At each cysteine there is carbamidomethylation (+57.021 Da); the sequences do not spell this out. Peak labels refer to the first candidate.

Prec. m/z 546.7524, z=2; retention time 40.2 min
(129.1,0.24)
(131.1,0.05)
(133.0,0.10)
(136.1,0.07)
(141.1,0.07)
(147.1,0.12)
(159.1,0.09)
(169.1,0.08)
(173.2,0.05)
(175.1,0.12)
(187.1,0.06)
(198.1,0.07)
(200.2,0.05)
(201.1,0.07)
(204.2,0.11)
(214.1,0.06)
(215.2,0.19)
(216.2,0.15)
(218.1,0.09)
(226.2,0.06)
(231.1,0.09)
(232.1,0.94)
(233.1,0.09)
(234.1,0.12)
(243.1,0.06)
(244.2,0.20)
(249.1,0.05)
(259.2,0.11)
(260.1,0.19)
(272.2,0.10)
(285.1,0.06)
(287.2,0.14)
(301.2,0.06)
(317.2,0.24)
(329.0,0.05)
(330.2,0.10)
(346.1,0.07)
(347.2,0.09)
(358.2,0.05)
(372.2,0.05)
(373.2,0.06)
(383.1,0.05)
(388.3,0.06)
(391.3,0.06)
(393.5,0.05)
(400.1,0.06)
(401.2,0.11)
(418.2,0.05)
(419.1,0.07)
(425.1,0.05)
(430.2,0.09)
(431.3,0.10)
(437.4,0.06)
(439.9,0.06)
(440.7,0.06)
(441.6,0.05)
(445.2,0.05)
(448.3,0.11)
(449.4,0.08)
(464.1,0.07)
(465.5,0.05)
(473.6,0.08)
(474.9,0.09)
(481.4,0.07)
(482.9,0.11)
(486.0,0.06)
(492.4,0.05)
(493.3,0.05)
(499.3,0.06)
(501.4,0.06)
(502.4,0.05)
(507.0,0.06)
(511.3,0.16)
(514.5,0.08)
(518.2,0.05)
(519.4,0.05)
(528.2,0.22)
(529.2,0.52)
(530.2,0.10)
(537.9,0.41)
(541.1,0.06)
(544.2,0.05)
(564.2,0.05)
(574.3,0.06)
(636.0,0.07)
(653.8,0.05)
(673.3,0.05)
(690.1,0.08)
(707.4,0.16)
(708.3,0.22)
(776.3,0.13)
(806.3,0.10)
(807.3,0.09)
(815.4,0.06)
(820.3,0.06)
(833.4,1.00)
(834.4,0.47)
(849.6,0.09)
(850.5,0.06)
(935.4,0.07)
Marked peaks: y1 +K = 147.1; y2 +G = 204.2; y5 +EQL = 574.3; y8 +GSD = 833.4; b2 +CV = 260.1; y1-18 = 129.1; y2-17 = 187.1; y8-18 = 815.4; a1 = 133.0; a2 = 232.1; y3 or b3 = 317.2; b7 or y7 = 776.3; parent-18^2 = 537.9; y8+i = 834.4
Interpretation: CVGSDEQLGK, 99%
Mods: only the fixed ones | Molecular formula: C43H73N13O18S | Measured neutral mass: 1091.490 Da | Stretches of unproven order: C1-V2, G3-D5, E6-L8

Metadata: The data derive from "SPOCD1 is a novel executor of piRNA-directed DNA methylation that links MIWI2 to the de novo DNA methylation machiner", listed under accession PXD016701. The sample was prepared from Mus musculus. Sample conditions: material: foetal testis; time: embryonic day 16.5; genotype: wild type; treatment: benzonase; extract: anti-HA immunoprecipitation. The protease used was trypsin. The instrument in this experiment was Orbitrap Fusion Lumos; ions were fragmented by HCD. Low-resolution MS/MS; allow 0.5 m/z on fragment masses.